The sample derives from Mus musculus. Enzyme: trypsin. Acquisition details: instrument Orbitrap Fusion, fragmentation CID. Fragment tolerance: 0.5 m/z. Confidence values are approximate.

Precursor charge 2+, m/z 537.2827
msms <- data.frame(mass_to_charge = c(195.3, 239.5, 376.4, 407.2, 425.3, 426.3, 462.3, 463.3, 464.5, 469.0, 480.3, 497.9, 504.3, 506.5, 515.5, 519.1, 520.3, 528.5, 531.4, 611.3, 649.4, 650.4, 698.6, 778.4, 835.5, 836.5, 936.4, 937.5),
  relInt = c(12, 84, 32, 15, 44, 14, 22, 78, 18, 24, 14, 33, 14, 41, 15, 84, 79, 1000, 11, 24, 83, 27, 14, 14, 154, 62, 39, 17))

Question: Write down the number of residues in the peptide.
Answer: 7 amino acid residues.

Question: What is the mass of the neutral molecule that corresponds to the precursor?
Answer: 1072.551 Da. Working: subtract the proton mass 1.00728 from the m/z, then multiply by 2.

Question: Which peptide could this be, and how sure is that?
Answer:
  HTGEWSK(tmt) 99%

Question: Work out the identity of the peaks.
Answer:
376.4 y1+
425.3 b4+
426.3 b4+ 13C
463.3 y2+
464.5 y2+ 13C
469.0 y6++
528.5 prec-H2O++
611.3 b5+
649.4 y3+
650.4 y3+ 13C
835.5 y5+
836.5 y5+ 13C
936.4 y6+
937.5 y6+ 13C

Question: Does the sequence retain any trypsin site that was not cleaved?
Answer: None present.

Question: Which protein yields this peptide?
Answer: Collagen alpha-1(III) chain (Col3a1, P08121), residues 1418 to 1424.

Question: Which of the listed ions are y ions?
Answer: y1, y2, y3, y5 and y6.

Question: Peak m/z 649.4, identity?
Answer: The annotation at m/z 649.4 is y3+, which stands for the last 3 residues (WSK), charge 1+.